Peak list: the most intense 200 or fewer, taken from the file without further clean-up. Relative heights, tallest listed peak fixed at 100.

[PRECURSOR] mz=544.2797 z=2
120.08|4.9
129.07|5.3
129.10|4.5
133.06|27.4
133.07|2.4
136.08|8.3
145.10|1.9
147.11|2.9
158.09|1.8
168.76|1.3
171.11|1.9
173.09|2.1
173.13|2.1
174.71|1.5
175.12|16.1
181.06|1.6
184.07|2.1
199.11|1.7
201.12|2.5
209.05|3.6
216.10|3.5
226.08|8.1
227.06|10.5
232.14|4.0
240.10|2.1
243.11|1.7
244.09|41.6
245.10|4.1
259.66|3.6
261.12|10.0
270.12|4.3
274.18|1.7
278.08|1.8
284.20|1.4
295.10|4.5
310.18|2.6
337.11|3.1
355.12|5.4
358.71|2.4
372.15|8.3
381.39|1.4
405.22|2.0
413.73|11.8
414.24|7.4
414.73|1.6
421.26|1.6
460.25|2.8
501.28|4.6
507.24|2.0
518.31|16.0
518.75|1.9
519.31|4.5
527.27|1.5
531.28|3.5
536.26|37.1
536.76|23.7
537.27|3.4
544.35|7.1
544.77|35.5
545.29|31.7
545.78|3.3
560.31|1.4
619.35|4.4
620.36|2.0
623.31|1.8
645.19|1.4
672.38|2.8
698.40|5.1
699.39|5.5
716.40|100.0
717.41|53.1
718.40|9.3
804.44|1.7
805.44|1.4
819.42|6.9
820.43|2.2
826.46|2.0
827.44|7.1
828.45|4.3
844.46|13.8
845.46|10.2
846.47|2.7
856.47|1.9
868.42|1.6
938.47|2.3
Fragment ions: 175.12 (y1); 274.18 (y2); 421.26 (y3); 518.31 (y4); 259.66 (y4^2); 619.35 (y5); 310.18 (y5^2); 716.40 (y6); 358.71 (y6^2); 844.46 (y7); 244.09 (b2); 372.15 (b3); 158.09 (y1-NH3); 501.28 (y4-NH3); 698.40 (y6-H2O); 699.39 (y6-NH3); 826.46 (y7-H2O); 827.44 (y7-NH3); 413.73 (y7-H2O^2); 226.08 (b2-H2O); 227.06 (b2-NH3); 355.12 (b3-NH3); 216.10 (a2); 171.11 (int(PT-CO)); 199.11 (int(PT)); 120.08 (imm(F)); 245.10 (b2 13C); 519.31 (y4 13C); 717.41 (y6 13C); 718.40 (y6 13C2); 828.45 (y7-NH3 13C); 845.46 (y7 13C)
Match: DQQPTPFVR
Reliability: confident, 99%
Formula: C48H74N14O15; Monoisotopic mass: 1086.5458 Da; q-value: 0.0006; Source protein: E3 ubiquitin-protein ligase listerin (Y54E10A.11, Q65XX2); Residues: 1035-1043; Species: Caenorhabditis elegans; Residues whose order the peaks leave open: D1-Q2

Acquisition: The biological source of the sample is Caenorhabditis elegans. Experimental condition: material: embryos; treatment: heat stress (26 °C); extract: GFP-Trap immunoprecipitation. The protein sample was treated with trypsin for digestion. The instrument in this experiment was Orbitrap Exploris 480; ions were fragmented by HCD.